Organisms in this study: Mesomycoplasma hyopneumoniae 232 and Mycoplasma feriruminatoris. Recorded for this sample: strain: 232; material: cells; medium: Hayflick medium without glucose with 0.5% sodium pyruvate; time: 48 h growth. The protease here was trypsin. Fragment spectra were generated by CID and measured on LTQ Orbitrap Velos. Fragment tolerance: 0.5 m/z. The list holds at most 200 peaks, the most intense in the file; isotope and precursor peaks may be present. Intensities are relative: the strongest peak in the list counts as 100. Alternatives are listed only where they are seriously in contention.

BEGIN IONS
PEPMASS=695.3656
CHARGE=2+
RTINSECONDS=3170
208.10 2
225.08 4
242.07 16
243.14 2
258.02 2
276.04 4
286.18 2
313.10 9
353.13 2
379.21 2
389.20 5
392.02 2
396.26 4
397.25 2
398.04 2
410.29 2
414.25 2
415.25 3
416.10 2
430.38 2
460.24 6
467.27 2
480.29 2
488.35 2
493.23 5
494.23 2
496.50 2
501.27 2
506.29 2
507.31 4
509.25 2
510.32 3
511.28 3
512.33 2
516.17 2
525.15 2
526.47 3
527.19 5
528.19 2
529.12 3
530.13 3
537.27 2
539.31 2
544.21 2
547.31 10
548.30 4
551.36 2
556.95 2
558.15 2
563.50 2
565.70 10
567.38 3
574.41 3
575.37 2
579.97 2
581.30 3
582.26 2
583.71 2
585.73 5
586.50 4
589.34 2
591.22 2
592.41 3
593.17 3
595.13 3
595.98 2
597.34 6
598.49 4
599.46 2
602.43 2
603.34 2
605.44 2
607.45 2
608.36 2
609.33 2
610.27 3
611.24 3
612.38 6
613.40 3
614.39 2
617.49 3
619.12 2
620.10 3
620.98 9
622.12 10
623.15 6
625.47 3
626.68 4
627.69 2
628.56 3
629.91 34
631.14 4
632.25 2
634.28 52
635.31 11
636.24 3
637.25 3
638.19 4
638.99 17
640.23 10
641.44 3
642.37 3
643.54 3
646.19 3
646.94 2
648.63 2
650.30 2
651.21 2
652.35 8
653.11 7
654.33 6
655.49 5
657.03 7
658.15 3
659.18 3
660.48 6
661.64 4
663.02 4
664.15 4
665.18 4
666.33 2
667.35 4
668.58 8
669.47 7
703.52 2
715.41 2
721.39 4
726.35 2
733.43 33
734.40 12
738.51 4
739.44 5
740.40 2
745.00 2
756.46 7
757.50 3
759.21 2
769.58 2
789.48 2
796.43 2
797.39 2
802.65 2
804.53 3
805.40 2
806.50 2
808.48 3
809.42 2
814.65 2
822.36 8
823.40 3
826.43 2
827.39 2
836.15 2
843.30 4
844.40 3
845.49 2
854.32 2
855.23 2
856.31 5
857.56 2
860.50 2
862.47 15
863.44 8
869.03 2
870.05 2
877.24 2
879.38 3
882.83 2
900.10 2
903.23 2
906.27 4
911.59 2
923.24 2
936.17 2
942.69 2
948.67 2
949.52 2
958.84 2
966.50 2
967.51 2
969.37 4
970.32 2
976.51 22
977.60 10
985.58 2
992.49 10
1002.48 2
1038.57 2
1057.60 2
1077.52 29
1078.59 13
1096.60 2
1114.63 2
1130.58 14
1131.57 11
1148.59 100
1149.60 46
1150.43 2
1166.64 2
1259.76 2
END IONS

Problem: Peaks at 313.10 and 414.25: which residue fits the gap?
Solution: For a gap of 101.15, the match is threonine (T), with residue mass 101.05.

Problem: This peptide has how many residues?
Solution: 13 residues in total.

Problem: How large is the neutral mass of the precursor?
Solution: 1388.717 Da, which is the difference m/z − 1.00728 multiplied by 2.

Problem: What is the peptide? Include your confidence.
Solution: IQATNEVSSALEK - very strong, 99%

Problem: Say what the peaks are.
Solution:
225.08,b2-NH3
242.07,b2
313.10,b3
389.20,y3
396.26,b4-H2O
414.25,b4
460.24,y4
510.32,b5-H2O
547.31,y5
548.30,y5+i
629.91,y12-H2O²⁺
634.28,y6
635.31,y6+i
638.99,y12²⁺
733.43,y7
734.40,y7+i
756.46,b7
757.50,b7+i
826.43,b8-NH3
862.47,y8
863.44,y8+i
976.51,y9
977.60,y9+i
1077.52,y10
1078.59,y10+i
1096.60,b11-H2O
1130.58,y11-H2O
1148.59,y11
1149.60,y11+i

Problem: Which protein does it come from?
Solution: F0F1 ATP synthase subunit beta (FEF30_02980, A0ABD4SXH8, Mesomycoplasma hyopneumoniae), residues 248 to 260; number of other genes with the same peptide: 1.

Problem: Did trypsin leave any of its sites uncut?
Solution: No missed cleavages.